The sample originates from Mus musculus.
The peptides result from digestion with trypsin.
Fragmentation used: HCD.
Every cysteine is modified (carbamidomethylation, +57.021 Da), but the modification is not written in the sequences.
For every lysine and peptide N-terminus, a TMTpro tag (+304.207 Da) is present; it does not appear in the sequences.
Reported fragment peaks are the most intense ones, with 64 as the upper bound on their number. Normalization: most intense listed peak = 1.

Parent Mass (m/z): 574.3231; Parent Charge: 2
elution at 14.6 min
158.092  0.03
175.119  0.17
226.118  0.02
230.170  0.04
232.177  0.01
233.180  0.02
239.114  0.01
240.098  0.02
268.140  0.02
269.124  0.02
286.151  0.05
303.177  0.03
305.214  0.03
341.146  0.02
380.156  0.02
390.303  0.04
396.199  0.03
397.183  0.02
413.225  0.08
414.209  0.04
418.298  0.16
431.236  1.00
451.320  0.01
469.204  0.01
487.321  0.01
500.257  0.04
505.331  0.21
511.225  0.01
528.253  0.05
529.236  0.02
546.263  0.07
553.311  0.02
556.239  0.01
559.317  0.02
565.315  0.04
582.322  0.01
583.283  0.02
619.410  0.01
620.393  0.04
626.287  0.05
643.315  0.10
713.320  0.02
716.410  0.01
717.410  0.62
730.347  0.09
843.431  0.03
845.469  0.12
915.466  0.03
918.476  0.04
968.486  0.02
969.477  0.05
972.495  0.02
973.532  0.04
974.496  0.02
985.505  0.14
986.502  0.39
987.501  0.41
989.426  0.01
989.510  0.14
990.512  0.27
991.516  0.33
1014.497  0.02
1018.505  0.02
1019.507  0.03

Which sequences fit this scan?
#1 LSPN[Deamidated]QQR | confident, 99%

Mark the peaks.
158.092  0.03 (y1-NH3)
175.119  0.17 (y1)
226.118  0.02 (?)
230.170  0.04 (?)
232.177  0.01 (?)
233.180  0.02 (?)
239.114  0.01 (?)
240.098  0.02 (?)
268.140  0.02 (?)
269.124  0.02 (?)
286.151  0.05 (y2-NH3)
303.177  0.03 (y2)
305.214  0.03 (tag ion)
341.146  0.02 (int PN[Deamidated]Q)
380.156  0.02 (?)
390.303  0.04 (a1)
396.199  0.03 (?)
397.183  0.02 (?)
413.225  0.08 (y3-H2O)
414.209  0.04 (y3-NH3)
418.298  0.16 (b1)
431.236  1.00 (y3)
451.320  0.01 (?)
469.204  0.01 (int PN[Deamidated]QQ)
487.321  0.01 (b2-H2O)
500.257  0.04 (?)
505.331  0.21 (b2)
511.225  0.01 (?)
528.253  0.05 (y4-H2O)
529.236  0.02 (y4-NH3)
546.263  0.07 (y4)
553.311  0.02 (?)
556.239  0.01 (?)
559.317  0.02 (?)
565.315  0.04 (prec-H2O++)
582.322  0.01 (?)
583.283  0.02 (?)
619.410  0.01 (?)
620.393  0.04 (?)
626.287  0.05 (y5-NH3)
643.315  0.10 (y5)
713.320  0.02 (y6-NH3)
716.410  0.01 (?)
717.410  0.62 (b4)
730.347  0.09 (y6)
843.431  0.03 (?)
845.469  0.12 (b5)
915.466  0.03 (?)
918.476  0.04 (?)
968.486  0.02 (?)
969.477  0.05 (?)
972.495  0.02 (?)
973.532  0.04 (b6)
974.496  0.02 (?)
985.505  0.14 (?)
986.502  0.39 (?)
987.501  0.41 (?)
989.426  0.01 (?)
989.510  0.14 (?)
990.512  0.27 (?)
991.516  0.33 (?)
1014.497  0.02 (?)
1018.505  0.02 (?)
1019.507  0.03 (?)

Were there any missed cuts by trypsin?
No, none.

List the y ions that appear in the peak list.
y1, y2, y3, y4, y5 and y6.

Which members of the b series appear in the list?
b1, b2, b4, b5 and b6.

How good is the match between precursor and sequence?
Theoretical m/z 574.3232; mass error -0.1 ppm.